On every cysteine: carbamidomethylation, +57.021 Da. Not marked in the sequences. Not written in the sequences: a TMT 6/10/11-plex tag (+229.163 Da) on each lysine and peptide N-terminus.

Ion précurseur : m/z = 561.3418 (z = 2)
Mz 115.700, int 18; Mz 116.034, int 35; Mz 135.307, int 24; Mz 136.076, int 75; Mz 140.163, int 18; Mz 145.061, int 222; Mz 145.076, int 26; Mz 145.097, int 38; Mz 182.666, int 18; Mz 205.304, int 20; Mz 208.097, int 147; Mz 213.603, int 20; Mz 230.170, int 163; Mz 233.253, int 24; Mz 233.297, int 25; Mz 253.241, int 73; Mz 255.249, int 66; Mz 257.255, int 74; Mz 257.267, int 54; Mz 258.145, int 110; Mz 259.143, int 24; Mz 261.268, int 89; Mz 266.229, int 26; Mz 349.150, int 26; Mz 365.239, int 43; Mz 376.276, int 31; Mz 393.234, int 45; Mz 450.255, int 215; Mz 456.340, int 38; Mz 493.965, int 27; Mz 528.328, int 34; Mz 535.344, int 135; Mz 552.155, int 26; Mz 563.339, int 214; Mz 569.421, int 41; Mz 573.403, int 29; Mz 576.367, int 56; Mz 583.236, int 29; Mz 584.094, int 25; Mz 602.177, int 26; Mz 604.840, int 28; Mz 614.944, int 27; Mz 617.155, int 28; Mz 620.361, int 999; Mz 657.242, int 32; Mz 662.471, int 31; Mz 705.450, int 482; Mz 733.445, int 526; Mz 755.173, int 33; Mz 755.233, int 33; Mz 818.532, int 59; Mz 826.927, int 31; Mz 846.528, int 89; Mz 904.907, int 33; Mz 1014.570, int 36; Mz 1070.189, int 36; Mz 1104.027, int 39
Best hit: YGIGLIIGS (confidence 99%)
Modified residues: only the fixed ones
Elemental formula: C50[13C]4H89N10[15N]O14
Theoretical neutral mass: 1120.6695 Da
Mass error: -0.4 ppm
Backbone bonds with an ion: 6 of 8
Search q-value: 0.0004
From protein: Mitochondrial import receptor subunit TOM40 (MGAL_10B074369, A0A8B6EVJ7)
Measured neutral mass: 1120.669 Da
Order taken from the database: I7-S9
Peaks accounted for: b1 (393.234) | b2 (450.255) | b3 (563.339) | b4 (620.361) | b5 (733.445) | b6 (846.528) | y2-18 (145.061) | y3-18 (258.145) | a1 (365.239) | a3 (535.344) | a5 (705.450) | a6 (818.532) | imm(Y) (136.076) | cleaved tag (230.170)

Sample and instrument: The analysed material came from Mytilus galloprovincialis. Sample conditions: material: oocytes; multiplexed conditions: seawater control, DMSO 1.5 M, ethylene glycol 1.5 M, each cryoprotectant with flash freezing or monitored slow freezing; fraction: 6. Digested with trypsin. What were the spectra measured on? LTQ Orbitrap Elite.